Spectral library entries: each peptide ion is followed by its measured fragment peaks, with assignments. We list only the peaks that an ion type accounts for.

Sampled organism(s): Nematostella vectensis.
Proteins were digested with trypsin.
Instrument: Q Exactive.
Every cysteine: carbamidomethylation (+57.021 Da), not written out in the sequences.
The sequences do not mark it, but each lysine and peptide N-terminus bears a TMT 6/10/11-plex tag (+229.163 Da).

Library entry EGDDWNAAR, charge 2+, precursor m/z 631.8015
```text
112.087:23 imm R-NH3
157.106:8 y_1-H2O
158.092:27 y_1-NH3
175.118:100 y_1
229.129:13 y_2-NH3
230.169:94 whole tag
246.155:20 y_2
331.216:10 a_1
359.212:13 b_1
531.260:25 b_3
617.313:72 y_5
646.286:77 b_4
732.339:26 y_6
832.366:16 b_5
904.386:18 y_8
946.406:21 b_6
989.444:6 a_7
1017.438:12 b_7
```
Confidence: 99%

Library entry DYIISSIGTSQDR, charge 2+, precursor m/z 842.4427
```text
101.071:7 imm Q
112.087:10 imm R-NH3
136.075:19 imm Y
158.092:11 y_1-NH3
175.118:95 y_1
216.097:7 internal SQ
230.169:100 whole tag
273.118:8 y_2-NH3
345.196:68 b_1
480.264:23 a_2
508.259:60 b_2
593.348:18 a_3
621.343:63 b_3
646.277:6 y_6-NH3
663.303:16 y_6
734.426:31 b_4
776.386:8 y_7
821.460:20 b_5
833.434:19 precursor-H2O++
863.416:11 y_8
890.481:19 b_6-H2O
908.493:19 b_6
950.450:40 y_9
1003.564:11 b_7-H2O
1063.534:45 y_10
1176.617:19 y_11
1339.679:37 y_12
1509.751:13 b_12
```
Confidence: 99%

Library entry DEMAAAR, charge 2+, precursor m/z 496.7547
```text
102.055:2 imm E
104.053:7 imm M
112.087:14 imm R-NH3
115.087:11 internal AA-CO
143.081:4 internal AA
157.108:4 y_1-H2O
158.092:32 y_1-NH3
175.118:100 y_1
229.129:19 y_2-NH3
230.169:26 whole tag
246.155:4 y_2
274.121:2 internal MAA
300.165:8 y_3-NH3
317.192:3 y_3
345.196:21 b_1
371.202:3 y_4-NH3
388.228:7 y_4
446.243:7 a_2
487.748:7 precursor-H2O++
519.269:20 y_5
577.283:5 a_3
605.278:39 b_3
630.302:4 y_6-H2O
648.312:49 y_6
658.300:2 b_4-H2O
676.314:67 b_4
719.357:9 a_5
747.352:61 b_5
790.393:3 a_6
818.396:12 b_6
```
Confidence: 99%

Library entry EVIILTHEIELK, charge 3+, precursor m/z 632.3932
```text
102.055:2 imm E
110.071:100 imm H
197.128:3 internal LT-H2O
211.118:4 internal TH-CO
215.138:4 internal LT
221.102:1 internal TH-H2O
230.169:13 whole tag
239.113:10 internal TH
243.133:1 internal EI
249.097:5 internal HE-H2O
267.108:11 internal HE
359.211:6 b_1
362.181:2 internal HEI-H2O
368.155:6 internal THE
376.274:23 y_1
380.192:2 internal HEI
430.285:2 a_2
458.279:13 b_2
481.239:1 internal LTHE
489.358:23 y_2
543.368:2 a_3
549.819:2 y_7++
571.363:34 b_3
600.388:4 y_3-H2O
618.400:28 y_3
656.453:2 a_4
684.446:36 b_4
731.483:34 y_4
769.535:1 a_5
797.529:25 b_5
842.516:6 y_5-H2O
860.524:23 y_5
870.581:2 a_6
880.567:17 b_6-H2O
898.577:28 b_6
997.584:12 y_6
1007.641:4 a_7
1017.626:8 b_7-H2O
1035.635:9 b_7
1098.628:2 y_7
1136.681:5 a_8
1146.670:1 b_8-H2O
1164.678:23 b_8
1277.762:4 b_9
1406.804:4 b_10
```
Confidence: 99%